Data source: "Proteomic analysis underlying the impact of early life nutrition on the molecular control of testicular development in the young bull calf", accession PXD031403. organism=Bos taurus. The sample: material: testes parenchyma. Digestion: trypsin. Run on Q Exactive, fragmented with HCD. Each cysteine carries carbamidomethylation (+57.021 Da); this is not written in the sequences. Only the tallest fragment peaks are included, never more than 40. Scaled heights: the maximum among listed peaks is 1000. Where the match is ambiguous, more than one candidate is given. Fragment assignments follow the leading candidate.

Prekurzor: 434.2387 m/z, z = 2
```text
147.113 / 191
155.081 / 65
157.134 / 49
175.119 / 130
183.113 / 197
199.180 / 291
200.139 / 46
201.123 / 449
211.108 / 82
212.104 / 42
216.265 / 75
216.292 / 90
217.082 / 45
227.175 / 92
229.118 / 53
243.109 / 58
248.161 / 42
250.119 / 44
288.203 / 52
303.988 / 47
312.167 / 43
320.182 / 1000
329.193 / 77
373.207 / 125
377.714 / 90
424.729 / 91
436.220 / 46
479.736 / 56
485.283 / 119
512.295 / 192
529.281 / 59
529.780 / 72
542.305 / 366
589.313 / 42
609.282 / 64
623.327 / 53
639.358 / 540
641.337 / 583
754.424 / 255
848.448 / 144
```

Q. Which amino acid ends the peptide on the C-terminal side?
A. Arginine, R.

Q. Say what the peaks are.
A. 175.119 is y1 +R, 329.193 is y3 +GP, 485.283 is y5 +GV, 542.305 is y6 +G, 639.358 is y7 +P, 320.182 is y7 2+, 229.118 is b2 +EV, 312.167 is y3-NH3, 211.108 is b2-H2O, 201.123 is a2, 155.081 is internal PG, 212.104 is internal PGG

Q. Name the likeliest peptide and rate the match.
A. EVPGGVGPR
Probability correct: 0.99
Next best: none

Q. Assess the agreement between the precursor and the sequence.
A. Calc. m/z 434.2378, error +2.1 ppm.